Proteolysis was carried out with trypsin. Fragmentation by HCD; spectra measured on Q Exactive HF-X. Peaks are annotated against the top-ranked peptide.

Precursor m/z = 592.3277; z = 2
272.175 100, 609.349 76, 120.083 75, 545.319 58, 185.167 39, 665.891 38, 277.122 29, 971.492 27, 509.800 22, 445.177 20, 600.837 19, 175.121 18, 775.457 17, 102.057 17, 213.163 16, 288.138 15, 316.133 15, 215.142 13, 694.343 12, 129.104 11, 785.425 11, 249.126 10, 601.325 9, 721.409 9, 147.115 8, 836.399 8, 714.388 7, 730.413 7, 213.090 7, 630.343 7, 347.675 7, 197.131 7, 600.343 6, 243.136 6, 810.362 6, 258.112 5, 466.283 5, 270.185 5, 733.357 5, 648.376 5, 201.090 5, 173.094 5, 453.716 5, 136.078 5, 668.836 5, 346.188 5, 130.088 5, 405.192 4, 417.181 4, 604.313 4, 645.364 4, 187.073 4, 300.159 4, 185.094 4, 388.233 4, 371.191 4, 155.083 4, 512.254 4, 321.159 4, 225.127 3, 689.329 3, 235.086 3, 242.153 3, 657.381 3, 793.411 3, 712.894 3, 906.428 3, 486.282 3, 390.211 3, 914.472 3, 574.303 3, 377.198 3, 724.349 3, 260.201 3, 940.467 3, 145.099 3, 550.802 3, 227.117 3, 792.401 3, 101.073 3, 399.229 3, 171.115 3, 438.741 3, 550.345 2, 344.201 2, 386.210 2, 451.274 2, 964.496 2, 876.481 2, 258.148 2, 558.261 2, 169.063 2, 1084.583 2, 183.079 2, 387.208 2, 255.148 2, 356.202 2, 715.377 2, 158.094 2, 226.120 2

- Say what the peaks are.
  175.121 → y1
272.175 → y2
387.208 → y3
714.388 → y6
785.425 → y7
914.472 → y8
971.492 → y9
1084.583 → y10
213.163 → b2
270.185 → b3
399.229 → b4
158.094 → y1-NH3
255.148 → y2-NH3
185.167 → a2
258.112 → int GEA
300.159 → int LGE
102.057 → immonium E

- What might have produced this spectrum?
  VLGEALDVDPR - secure, 99%

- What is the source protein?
  L-lactate dehydrogenase (KII88_00340, A0AB35FX58, Leuconostoc gelidum), residues 156 to 166 (not unique: other genes encoding it, 2).

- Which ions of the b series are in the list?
  b2, b3 and b4.

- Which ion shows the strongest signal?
  The signal at m/z 272.175 corresponds to y2, namely the last 2 residues (PR), charge 1+.

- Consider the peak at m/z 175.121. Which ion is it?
  You are looking at y1 at m/z 175.121, which corresponds to the last residue (R), charge 1+.